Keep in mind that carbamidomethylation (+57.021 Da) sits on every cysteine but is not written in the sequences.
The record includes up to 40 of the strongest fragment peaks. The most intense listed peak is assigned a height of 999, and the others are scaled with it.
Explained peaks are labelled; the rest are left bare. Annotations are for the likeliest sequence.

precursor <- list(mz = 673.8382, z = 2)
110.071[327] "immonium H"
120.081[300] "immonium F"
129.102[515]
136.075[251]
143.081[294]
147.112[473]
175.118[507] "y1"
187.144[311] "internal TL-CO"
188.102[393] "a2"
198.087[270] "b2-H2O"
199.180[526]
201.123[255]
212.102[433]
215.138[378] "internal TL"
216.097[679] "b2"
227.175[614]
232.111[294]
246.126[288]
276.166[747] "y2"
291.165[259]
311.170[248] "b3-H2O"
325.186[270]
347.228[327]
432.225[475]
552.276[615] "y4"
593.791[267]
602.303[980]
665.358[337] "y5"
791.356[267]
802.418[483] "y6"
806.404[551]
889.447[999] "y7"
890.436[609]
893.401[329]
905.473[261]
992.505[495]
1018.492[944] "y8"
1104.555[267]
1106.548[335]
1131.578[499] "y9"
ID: NTLESHIFETR
Probability correct: 0.99
Modified residues: none
Chemical formula: C58H91N17O20
Precursor error: -0.6 ppm
Intensity explained: 45%
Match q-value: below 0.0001
Source protein: Hypoxia up-regulated protein 1 (LOC116287920, A0A6P8H4W9)
Observed mass: 1345.662 Da

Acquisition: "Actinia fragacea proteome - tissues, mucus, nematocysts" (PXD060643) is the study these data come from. Species of origin: Actinia fragacea. Recorded for this sample: material: nematocysts; extract: SDT buffer protein extract, trypsin digest. Cleaved with trypsin. Recorded on Q Exactive HF.